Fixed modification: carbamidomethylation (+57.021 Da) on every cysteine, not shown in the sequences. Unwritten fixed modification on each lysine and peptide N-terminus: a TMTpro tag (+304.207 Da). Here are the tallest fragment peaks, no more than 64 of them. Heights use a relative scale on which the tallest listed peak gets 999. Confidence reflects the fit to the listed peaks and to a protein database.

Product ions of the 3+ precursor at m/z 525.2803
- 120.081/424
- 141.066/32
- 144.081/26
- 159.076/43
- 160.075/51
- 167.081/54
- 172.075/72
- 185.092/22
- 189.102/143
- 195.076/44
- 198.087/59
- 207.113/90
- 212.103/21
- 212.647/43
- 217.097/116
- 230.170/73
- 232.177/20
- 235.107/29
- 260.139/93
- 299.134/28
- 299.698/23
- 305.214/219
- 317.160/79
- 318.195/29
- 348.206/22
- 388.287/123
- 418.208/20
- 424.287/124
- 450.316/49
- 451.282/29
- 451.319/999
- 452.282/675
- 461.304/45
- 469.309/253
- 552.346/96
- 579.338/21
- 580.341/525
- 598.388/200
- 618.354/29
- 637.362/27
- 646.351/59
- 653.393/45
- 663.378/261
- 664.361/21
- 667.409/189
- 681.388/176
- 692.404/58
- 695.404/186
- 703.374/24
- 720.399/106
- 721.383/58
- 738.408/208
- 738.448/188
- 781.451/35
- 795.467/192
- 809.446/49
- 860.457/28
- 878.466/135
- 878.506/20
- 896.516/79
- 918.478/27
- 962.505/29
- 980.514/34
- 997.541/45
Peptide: FQTGAS(ph)FK, probability 99%
PTMs: phosphorylation on S6 | Elemental formula: C57[13C]14H111N12[15N]4O21P | Calculated monoisotopic mass: 1572.8198 Da | Mass error: -0.5 ppm | Share of listed intensity explained: 70% | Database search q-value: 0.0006 | Organism: Rattus norvegicus | Measured neutral mass: 1572.819 Da | Stretches of unproven order: none
Annotation:
- 120.081/424 F immonium
- 141.066/32 internal-TG-H2O
- 144.081/26 ?
- 159.076/43 internal-TG
- 160.075/51 ?
- 167.081/54 ?
- 172.075/72 ?
- 185.092/22 ?
- 189.102/143 ?
- 195.076/44 ?
- 198.087/59 ?
- 207.113/90 ?
- 212.103/21 ?
- 212.647/43 ?
- 217.097/116 ?
- 230.170/73 ?
- 232.177/20 ?
- 235.107/29 ?
- 260.139/93 ?
- 299.134/28 ?
- 299.698/23 y2 2+
- 305.214/219 tag ion
- 317.160/79 ?
- 318.195/29 ?
- 348.206/22 ?
- 388.287/123 ?
- 418.208/20 ?
- 424.287/124 a1
- 450.316/49 ?
- 451.282/29 ?
- 451.319/999 y1
- 452.282/675 b1
- 461.304/45 ?
- 469.309/253 ?
- 552.346/96 a2
- 579.338/21 ?
- 580.341/525 b2
- 598.388/200 y2
- 618.354/29 ?
- 637.362/27 ?
- 646.351/59 ?
- 653.393/45 a3
- 663.378/261 b3-H2O
- 664.361/21 b3-NH3
- 667.409/189 y3-H3PO4
- 681.388/176 b3
- 692.404/58 ?
- 695.404/186 ?
- 703.374/24 ?
- 720.399/106 b4-H2O
- 721.383/58 b4-NH3
- 738.408/208 b4
- 738.448/188 y4-H3PO4
- 781.451/35 a5
- 795.467/192 y5-H3PO4
- 809.446/49 b5
- 860.457/28 ?
- 878.466/135 b6-H3PO4
- 878.506/20 ?
- 896.516/79 y6-H3PO4
- 918.478/27 ?
- 962.505/29 ?
- 980.514/34 ?
- 997.541/45 ?

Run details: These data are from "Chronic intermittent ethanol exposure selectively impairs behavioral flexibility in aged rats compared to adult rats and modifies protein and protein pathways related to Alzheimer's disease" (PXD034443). Sample origin: Rattus norvegicus. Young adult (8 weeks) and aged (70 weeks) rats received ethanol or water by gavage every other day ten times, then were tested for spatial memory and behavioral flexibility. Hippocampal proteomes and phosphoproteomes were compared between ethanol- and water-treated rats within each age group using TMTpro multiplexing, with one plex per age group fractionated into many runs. Conditions of this sample: material: hippocampus; time: young adult (8 weeks old at start); extract: phosphopeptide enrichment; tmt mix: ethanol gavage and water gavage rats; fraction: 10. The protease here was trypsin. Analysis was carried out on Q Exactive HF.